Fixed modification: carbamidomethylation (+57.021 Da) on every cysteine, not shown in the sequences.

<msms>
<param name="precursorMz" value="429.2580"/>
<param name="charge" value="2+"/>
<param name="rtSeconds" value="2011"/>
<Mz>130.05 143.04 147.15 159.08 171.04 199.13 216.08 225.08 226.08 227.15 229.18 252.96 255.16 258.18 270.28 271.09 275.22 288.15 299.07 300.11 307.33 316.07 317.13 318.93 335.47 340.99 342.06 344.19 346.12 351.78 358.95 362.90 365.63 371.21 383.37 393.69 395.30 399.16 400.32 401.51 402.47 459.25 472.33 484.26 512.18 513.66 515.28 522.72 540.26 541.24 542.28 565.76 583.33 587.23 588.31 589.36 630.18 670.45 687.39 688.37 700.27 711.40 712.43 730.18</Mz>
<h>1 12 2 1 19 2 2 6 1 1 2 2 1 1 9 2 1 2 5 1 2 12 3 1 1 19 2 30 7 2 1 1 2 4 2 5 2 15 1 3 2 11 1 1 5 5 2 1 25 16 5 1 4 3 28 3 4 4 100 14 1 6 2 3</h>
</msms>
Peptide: AVVEIAQK
Posterior probability: 99%
Mods: none
Calculated mass: 856.5018 Da
Precursor error: -0.4 ppm
Intensity explained: 63%
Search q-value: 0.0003
Protein: ABC transporter ATP binding protein (mhp611, Q5ZZU6)
Organism: Mesomycoplasma hyopneumoniae
Measured neutral mass: 856.501 Da
Explained peaks: {"147.15": "y1", "346.12": "y3", "459.25": "y4", "588.31": "y5", "687.39": "y6", "344.19": "y6(2+)", "393.69": "y7(2+)", "171.04": "b2", "270.28": "b3", "399.16": "b4", "512.18": "b5", "583.33": "b6", "711.40": "b7", "143.04": "a2", "371.21": "a4", "400.32": "b4 isotope", "589.36": "y5 isotope", "688.37": "y6 isotope", "712.43": "b7 isotope"}

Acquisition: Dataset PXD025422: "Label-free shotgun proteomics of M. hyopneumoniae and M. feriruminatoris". The study covers Mesomycoplasma hyopneumoniae 232 and Mycoplasma feriruminatoris. Conditions of this sample: strain: 232; material: cells; medium: Hayflick medium without glucose with 0.5% sodium pyruvate; time: 48 h growth. The protease used was trypsin. The spectra come from LTQ Orbitrap Velos, and fragmentation was by CID. Fragments were measured at unit resolution, so match them within 0.5 m/z.